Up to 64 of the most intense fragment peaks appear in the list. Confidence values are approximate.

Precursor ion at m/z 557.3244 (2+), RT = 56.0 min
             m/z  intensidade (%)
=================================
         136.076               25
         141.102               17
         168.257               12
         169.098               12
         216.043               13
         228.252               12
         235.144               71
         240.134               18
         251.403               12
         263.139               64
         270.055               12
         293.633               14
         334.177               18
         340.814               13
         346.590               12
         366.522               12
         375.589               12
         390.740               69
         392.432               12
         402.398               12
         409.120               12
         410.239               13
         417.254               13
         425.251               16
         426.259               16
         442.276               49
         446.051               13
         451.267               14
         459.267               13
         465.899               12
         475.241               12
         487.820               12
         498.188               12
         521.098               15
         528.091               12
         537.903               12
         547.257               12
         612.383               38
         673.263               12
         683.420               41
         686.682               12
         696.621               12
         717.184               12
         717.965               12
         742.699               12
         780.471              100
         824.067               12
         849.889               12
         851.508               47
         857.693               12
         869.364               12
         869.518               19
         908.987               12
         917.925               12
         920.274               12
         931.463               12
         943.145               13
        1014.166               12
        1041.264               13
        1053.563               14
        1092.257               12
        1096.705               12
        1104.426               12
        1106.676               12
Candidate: YVAPAAVPVAR (99%)
Calculated mass: 1112.6342 Da
Backbone bonds with an ion: 5 of 10
Source protein: Tubby C-terminal domain-containing protein (CHLRE_12g520650v5, A8J5Y5)
Protein positions: 184-194
Observed mass: 1112.634 Da
Residues whose order the peaks leave open: Y1-V2, A6-V7, P8-R11
Assigned peaks:
y8	780.471
a2	235.144
y8^2+	390.740
b2	263.139
y4	442.276
y9	851.508
y7	683.420
y6	612.383
imm(Y)	136.076
internal APA	240.134
b3	334.177
internal AP-CO	141.102
y9^2+	426.259
y4-NH3	425.251
internal AP	169.098

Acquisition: The biological material was derived from Chlamydomonas reinhardtii. Soluble secretome of mating Chlamydomonas reinhardtii gametes (plus and minus mixed) was analysed to find proteases and cleaved extracellular matrix proteins such as pherophorins. Proteins were fractionated by SDS-PAGE gel slices and identified by LC-MS/MS. Runs are replicate secretome preparations without a comparison between conditions. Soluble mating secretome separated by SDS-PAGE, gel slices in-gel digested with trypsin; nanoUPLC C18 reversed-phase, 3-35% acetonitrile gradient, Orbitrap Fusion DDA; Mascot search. Recorded for this sample: material: soluble secretome of mating gametes; extract: SDS-PAGE gel slice, tryptic digest. Proteins were cut into peptides with trypsin. Run on Orbitrap Fusion.